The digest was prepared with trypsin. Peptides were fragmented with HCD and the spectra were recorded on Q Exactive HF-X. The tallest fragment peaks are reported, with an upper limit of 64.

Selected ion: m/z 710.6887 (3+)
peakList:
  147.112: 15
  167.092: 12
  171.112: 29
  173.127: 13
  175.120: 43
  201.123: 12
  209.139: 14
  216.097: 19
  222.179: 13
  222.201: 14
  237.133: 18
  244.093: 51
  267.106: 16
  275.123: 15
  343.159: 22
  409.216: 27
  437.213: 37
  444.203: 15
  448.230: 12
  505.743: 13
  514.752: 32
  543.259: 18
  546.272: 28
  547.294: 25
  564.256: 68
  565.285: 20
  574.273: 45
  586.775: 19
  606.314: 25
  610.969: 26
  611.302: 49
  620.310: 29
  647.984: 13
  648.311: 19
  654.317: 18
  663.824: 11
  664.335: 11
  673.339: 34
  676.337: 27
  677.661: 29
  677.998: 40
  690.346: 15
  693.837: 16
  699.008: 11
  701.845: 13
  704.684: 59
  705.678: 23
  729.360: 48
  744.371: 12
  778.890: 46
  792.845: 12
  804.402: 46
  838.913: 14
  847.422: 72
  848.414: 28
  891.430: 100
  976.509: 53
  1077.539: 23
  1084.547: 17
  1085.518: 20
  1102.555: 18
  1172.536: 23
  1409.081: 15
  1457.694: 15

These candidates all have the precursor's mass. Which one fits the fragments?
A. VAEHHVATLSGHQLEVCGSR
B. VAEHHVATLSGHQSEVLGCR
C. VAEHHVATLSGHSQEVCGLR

C (VAEHHVATLSGHSQEVCGLR).

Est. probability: 0.99
Marked peaks: 171.112 (b2), 173.127 (internal LS-CO), 175.120 (y1), 201.123 (internal LS), 209.139 (internal HV-CO), 216.097 (internal SQ), 237.133 (internal HV), 267.106 (internal EH), 275.123 (internal HH), 409.216 (a4), 437.213 (b4), 448.230 (y4), 505.743 (y9-H2O 2+), 514.752 (y9 2+), 543.259 (y10 2+), 546.272 (a5), 547.294 (y5), 574.273 (b5), 586.775 (y11 2+), 610.969 (y17 3+), 611.302 (b12-H2O 2+), 620.310 (b12 2+), 663.824 (b13 2+), 673.339 (b6), 676.337 (y6), 677.661 (y19 3+), 677.998 (y19 3+ isotope), 693.837 (y13 2+), 704.684 (precursor-H2O 3+), 729.360 (y14 2+), 744.371 (b7), 778.890 (y15 2+), 804.402 (y7), 838.913 (y16-NH3 2+), 847.422 (y16 2+), 891.430 (y8), 1084.547 (b11-H2O), 1085.518 (y10), 1102.555 (b11), 1172.536 (y11), 1457.694 (y14)